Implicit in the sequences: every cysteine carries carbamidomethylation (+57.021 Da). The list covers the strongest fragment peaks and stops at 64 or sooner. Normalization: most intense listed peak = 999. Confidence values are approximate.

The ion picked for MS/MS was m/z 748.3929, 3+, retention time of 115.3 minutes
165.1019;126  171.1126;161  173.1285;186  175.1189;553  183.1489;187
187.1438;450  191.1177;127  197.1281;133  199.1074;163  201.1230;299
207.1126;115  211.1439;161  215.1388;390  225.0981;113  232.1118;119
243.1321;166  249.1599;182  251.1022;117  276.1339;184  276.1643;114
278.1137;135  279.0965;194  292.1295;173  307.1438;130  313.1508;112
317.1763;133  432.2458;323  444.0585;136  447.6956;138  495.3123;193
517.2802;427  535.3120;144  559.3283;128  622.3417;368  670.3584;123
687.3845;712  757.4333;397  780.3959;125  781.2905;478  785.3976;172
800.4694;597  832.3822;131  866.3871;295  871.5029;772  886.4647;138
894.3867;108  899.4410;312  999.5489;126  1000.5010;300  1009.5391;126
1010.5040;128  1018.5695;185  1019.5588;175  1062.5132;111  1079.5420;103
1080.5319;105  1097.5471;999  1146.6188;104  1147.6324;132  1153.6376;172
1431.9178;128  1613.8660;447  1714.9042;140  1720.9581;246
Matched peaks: 313.1508 = internal-PTN, 535.3120 = y_5+, 559.3283 = b_5+, 622.3417 = y_6+, 670.3584 = b_6-NH3+, 687.3845 = b_6+, 785.3976 = y_7+, 800.4694 = b_7+, 871.5029 = b_8+, 899.4410 = y_8+, 1000.5010 = y_9+, 1018.5695 = b_9+, 1079.5420 = y_10-H2O+, 1080.5319 = y_10-NH3+, 1097.5471 = y_10+, 1146.6188 = b_10+
Candidate: KGPIYQIAFQPTNYSSSITK
Estimated probability: 99%
Alternatives: -
Molecular formula: C103H159N25O31
Explained intensity: 35%
Backbone bonds with an ion: 11 of 19
Observed mass: 2242.157 Da

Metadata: organism=Schistosoma mansoni. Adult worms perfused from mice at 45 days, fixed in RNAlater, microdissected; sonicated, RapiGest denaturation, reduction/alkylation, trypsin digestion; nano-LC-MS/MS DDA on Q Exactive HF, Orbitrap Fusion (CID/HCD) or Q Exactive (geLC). Experimental condition: material: male head; time: adult, 45 days after mouse infection; sex: male. Proteins were proteolysed with trypsin.